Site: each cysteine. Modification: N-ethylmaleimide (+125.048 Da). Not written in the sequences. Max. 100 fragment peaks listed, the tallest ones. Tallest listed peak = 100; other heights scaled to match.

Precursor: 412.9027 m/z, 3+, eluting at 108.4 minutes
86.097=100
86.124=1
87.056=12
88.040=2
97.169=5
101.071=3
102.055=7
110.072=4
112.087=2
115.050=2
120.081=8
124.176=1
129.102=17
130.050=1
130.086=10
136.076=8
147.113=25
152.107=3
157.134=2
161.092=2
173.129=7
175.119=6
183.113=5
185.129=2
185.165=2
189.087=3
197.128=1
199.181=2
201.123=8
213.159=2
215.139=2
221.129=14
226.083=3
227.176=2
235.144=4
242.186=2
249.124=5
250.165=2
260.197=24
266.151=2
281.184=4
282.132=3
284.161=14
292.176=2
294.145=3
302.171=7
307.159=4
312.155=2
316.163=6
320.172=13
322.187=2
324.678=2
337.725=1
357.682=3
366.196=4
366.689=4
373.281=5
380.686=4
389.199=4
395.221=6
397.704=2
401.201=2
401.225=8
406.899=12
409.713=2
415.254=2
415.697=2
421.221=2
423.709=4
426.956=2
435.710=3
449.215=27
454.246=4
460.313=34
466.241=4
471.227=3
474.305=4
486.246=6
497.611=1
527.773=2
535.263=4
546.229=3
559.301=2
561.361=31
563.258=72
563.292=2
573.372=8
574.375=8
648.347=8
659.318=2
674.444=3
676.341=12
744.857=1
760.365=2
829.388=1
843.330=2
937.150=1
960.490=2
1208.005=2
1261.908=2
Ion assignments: 147.113 (y1 +K), 260.197 (y2 +I), 373.281 (y3 +I), 460.313 (y4 +S), 561.361 (y5 +T), 281.184 (y5++), 674.444 (y6 +L), 337.725 (y6++), 320.172 (b2 +RY), 449.215 (b3 +E), 563.258 (b4 +N), 282.132 (b4++), 676.341 (b5 +L), 389.199 (b6++ +T), 129.102 (y1-H2O), 130.086 (y1-NH3), 242.186 (y2-H2O), 546.229 (b4-NH3), 659.318 (b5-NH3), 760.365 (b6-NH3), 380.686 (b6-NH3++), 423.709 (b7-H2O++), 292.176 (a2), 421.221 (a3), 535.263 (a4), 648.347 (a5), 406.899 (precursor-H2O+++), 161.092 (internal TS-CO), 173.129 (internal SI-CO), 183.113 (internal SI-H2O), 189.087 (internal TS), 197.128 (internal LT-H2O), 199.181 (internal II-CO), 201.123 (internal SI), 215.139 (internal LT), 227.176 (internal II), 284.161 (internal LTS-H2O), 302.171 (internal LTS), 415.254 (internal LTSI), 86.097 (imm. L/I), 87.056 (imm. N), 102.055 (imm. E), 112.087 (imm. R-NH3), 136.076 (imm. Y)
Ranked matches:
1. RYENLTSIIK 99%
Mods: none | Molecular formula: C55H93N15O17 | Theoretical neutral mass: 1235.6874 Da | Precursor error: -0.9 ppm | Explained intensity: 73% | Bond coverage: 8 of 9 | From protein: Eukaryotic translation initiation factor 3 subunit C (eIF3c, A1ZAX1) | Residues: 51-60 | Species: Drosophila melanogaster | Neutral mass: 1235.686 Da

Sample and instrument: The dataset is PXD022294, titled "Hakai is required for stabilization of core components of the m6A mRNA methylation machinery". The sample analysed here came from Drosophila melanogaster. Protease for the digest: trypsin. The peptide ions were fragmented by HCD; the mass spectrometer was Q Exactive Plus.